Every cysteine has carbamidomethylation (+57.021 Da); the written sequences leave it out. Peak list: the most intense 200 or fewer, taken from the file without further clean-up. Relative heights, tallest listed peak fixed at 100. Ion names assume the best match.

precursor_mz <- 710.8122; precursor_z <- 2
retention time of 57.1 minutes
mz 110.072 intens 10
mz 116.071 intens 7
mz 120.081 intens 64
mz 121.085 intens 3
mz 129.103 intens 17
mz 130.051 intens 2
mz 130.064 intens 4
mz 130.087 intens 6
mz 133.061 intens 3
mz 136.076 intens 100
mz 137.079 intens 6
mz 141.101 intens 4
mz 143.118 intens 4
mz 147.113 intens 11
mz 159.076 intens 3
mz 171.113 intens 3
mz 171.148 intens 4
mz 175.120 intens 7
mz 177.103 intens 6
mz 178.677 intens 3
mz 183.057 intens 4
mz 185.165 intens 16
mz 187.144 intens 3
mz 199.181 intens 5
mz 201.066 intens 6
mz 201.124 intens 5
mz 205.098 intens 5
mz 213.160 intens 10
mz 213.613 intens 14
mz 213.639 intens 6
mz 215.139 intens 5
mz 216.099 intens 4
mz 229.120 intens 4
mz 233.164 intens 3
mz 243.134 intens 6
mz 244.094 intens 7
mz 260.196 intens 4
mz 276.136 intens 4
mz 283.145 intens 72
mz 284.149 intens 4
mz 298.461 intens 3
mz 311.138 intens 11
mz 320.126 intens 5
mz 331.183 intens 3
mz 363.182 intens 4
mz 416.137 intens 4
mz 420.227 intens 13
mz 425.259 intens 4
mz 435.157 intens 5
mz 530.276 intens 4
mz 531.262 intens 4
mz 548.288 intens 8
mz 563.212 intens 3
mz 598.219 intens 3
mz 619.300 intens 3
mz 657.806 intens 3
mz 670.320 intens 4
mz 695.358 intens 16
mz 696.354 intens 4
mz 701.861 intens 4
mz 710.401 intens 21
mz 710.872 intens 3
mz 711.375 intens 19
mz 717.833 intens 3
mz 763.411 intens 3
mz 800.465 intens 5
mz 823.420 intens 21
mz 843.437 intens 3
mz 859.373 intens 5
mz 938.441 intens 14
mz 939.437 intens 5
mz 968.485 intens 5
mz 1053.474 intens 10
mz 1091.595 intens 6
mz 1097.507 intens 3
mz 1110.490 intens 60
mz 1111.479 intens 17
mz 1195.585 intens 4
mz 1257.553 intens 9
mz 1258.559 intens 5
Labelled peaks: imm. Y (136.076) | a2 (283.145) | imm. F (120.081) | y10 (1110.490) | y7 (823.420) | y1-H2O (129.103) | y5 (695.358) | y8 (938.441) | y3 (420.227) | b2 (311.138) | y1 (147.113) | y9 (1053.474) | y11 (1257.553) | y4 (548.288) | internal DGA (244.094) | y1-NH3 (130.087) | internal FG-CO (177.103) | imm. Y isotope (137.079) | internal FGD (320.126) | y8 isotope (939.437) | internal FG (205.098) | y11 isotope (1258.559) | a2 isotope (284.149) | internal FQ (276.136) | y2 (260.196) | y4-H2O (530.276) | y4-NH3 (531.262) | imm. F isotope (121.085) | b5 (598.219)
Top hit: YFGDDGAFQCLK (high, 99%)
Modified residues: only the fixed ones
Monoisotopic mass: 1419.6129 Da
Precursor error: -2.1 ppm
Matched intensity: 63%
Protein match: Serotransferrin (tfa, B8JL43)
Organism: Danio rerio
Observed mass: 1419.610 Da
Order not fixed by the main ion series: G6-A7

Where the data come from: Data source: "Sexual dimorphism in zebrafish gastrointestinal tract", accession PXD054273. In terms of species, the sample is from Danio rerio. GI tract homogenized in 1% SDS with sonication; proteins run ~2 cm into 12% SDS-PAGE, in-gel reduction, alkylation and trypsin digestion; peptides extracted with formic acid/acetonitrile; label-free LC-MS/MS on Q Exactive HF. Experimental condition: material: gastrointestinal tract. Proteolysis: trypsin. Spectra were acquired by HCD fragmentation; the instrument was Q Exactive HF.